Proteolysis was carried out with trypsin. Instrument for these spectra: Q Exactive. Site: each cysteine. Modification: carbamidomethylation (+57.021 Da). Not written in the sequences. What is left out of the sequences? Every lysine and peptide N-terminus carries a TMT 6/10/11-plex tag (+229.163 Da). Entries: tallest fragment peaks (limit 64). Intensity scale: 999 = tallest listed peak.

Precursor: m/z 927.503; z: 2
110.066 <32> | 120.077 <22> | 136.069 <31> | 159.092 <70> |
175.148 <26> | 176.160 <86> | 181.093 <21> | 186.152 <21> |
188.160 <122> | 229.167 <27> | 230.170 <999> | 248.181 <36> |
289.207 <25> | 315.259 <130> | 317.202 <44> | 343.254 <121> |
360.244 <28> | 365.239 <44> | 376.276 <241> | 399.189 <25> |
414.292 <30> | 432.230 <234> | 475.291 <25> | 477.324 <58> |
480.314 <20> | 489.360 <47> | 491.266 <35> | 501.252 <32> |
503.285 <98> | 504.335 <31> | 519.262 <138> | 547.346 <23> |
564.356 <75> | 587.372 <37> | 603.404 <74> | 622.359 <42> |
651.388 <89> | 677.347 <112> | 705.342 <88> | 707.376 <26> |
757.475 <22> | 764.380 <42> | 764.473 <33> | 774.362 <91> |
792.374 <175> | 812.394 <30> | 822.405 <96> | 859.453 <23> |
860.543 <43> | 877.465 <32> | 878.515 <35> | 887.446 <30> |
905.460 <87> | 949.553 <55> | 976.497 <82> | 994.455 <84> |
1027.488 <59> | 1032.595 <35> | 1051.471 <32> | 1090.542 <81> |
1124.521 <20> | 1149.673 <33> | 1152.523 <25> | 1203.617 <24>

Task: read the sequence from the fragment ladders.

The precursor appears at m/z 927.503 with charge 2+; its neutral mass is 1852.991 Da.

Take water plus a proton (19.018) as the start and read the y series from the C-terminus:
y1 376.276: +357.258 = K(+229.16)
y2 477.324: +101.048 = T
y3 564.356: +87.032 = S
y4 651.388: +87.032 = S
y5 764.473: +113.085 = L/I
y6 878.515: +114.042 = N
y7 949.553: +71.038 = A
y9 1149.673: +200.120 = possibly L/I + S, or T + V
From the last y ion to the whole peptide (MH+): 704.33 = a stretch that the mass alone does not identify

b series from the N-terminal end, starting value H+ (1.007):
b1 317.202: +316.195 = S with the terminal +229.16
b2 432.230: +115.028 = D
b3 519.262: +87.032 = S
b4 705.342: +186.080 = W
b5 792.374: +87.032 = S
b6 905.460: +113.086 = L/I
b7 976.497: +71.037 = A
b8 1090.542: +114.045 = N
b9 1203.617: +113.075 = L/I

Sequence matched: SDSWSLANLSSTK (theoretical mass 1852.994 Da). These steps cannot tell L from I.

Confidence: confident
Ions assigned: immonium W at 159.09 | cleaved tag at 230.17 | a(1) at 289.21 | b(1) at 317.20 | y(1) at 376.28 | b(2) at 432.23 | y(2) at 477.32 | a(3) at 491.27 | b(3)-18 at 501.25 | b(3) at 519.26 | y(3) at 564.36 | y(4) at 651.39 | a(4) at 677.35 | b(4) at 705.34 | a(5) at 764.38 | y(5) at 764.47 | b(5)-18 at 774.36 | b(5) at 792.37 | a(6) at 877.47 | y(6) at 878.52 | b(6)-18 at 887.45 | b(6) at 905.46 | y(7) at 949.55 | b(7) at 976.50 | b(8) at 1090.54 | y(9) at 1149.67 | b(9) at 1203.62